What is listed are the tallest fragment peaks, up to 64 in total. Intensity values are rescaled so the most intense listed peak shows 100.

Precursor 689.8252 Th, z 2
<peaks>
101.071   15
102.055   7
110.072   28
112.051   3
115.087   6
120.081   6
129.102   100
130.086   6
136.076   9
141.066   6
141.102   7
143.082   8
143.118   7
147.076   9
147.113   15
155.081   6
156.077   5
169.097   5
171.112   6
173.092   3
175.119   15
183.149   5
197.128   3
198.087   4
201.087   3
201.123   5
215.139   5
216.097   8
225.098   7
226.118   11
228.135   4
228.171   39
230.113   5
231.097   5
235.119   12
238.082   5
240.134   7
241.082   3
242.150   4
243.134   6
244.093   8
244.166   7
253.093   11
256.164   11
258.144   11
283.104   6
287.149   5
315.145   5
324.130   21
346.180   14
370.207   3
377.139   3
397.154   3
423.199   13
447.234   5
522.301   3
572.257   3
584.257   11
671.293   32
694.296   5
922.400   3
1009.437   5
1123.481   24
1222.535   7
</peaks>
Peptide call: (cam)-VVNSDISC(cam)HYK
P(correct): 70%
Measured neutral mass: 1377.636 Da
Explained peaks: a1 (129.10) | a2 (228.17) | immonium H (110.07) | y9 (1123.48) | y1 (147.11) | b2 (256.16) | immonium Y (136.08) | y1-NH3 (130.09) | int(IS) (201.12) | y8 (1009.44) | y5 (694.30) | y3 (447.23) | b3 (370.21) | y7 (922.40)

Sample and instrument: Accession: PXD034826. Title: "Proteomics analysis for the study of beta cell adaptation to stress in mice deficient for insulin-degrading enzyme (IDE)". Material from Mus musculus was analysed. Experimental condition: strain: NOD; material: pancreatic islets. The proteins underwent trypsin digestion. MS/MS acquired on timsTOF. Multiply charged fragments may be listed at their singly charged m/z, since the data were charge-deconvoluted.